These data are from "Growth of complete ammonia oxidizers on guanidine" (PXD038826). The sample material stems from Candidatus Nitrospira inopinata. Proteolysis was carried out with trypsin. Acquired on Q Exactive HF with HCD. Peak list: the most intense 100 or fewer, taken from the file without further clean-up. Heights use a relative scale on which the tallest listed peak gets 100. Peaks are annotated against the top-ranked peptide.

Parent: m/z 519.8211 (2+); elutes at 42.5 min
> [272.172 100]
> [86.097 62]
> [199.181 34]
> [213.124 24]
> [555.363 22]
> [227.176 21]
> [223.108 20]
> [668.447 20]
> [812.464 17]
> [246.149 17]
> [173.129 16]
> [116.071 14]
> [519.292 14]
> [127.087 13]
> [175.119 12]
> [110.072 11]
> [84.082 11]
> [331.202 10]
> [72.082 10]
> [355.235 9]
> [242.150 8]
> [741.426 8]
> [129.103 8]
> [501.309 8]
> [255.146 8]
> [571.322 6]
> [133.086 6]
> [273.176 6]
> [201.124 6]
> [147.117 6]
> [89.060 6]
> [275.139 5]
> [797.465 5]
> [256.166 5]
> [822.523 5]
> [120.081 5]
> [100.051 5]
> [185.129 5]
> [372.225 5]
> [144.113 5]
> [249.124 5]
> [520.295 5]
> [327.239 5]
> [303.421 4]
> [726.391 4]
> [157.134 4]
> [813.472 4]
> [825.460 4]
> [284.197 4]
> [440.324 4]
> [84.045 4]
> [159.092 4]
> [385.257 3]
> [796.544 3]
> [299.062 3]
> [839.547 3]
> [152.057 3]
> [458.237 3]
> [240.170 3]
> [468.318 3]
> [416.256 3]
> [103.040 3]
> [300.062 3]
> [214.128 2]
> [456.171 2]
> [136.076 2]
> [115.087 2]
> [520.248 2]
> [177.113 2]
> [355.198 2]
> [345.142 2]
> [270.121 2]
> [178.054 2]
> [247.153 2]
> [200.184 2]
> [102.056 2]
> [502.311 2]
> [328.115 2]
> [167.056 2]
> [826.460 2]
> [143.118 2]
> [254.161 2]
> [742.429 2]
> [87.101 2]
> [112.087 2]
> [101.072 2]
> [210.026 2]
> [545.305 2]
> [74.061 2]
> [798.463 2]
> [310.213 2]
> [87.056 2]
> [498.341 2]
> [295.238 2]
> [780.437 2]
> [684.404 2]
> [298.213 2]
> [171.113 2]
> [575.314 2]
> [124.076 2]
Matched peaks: y1 (175.119), y2 (272.172), y4 (458.237), y5 (571.322), y6 (684.404), y7 (741.426), y8 (812.464), b2 (227.176), b3 (298.213), b4 (355.235), b5 (468.318), y2-H2O (254.161), y2-NH3 (255.146), a2 (199.181), a4 (327.239), a5 (440.324), internal GL-CO (143.118), internal LA-CO (157.134), internal GL (171.113), internal LA (185.129), internal LAG (242.150), internal GLI (284.197), L/I immonium (86.097), R-NH3 immonium (112.087), L/I immonium isotope (87.101), a2 isotope (200.184), y2 isotope (273.176), y7 isotope (742.429), y8 isotope (813.472)
Call: LLAGLIADPR (0.99)
Modified residues: none
Molecular formula: C47H83N13O13
Calculated monoisotopic mass: 1037.6233 Da
Intensity explained: 46%
Bond coverage: 7 of 9
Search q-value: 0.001
Protein: Similar to maltooligosyl trehalose synthase treY (treY, A0A0S4KWW6)
Location: 924-933
Residues whose order the peaks leave open: A7-D8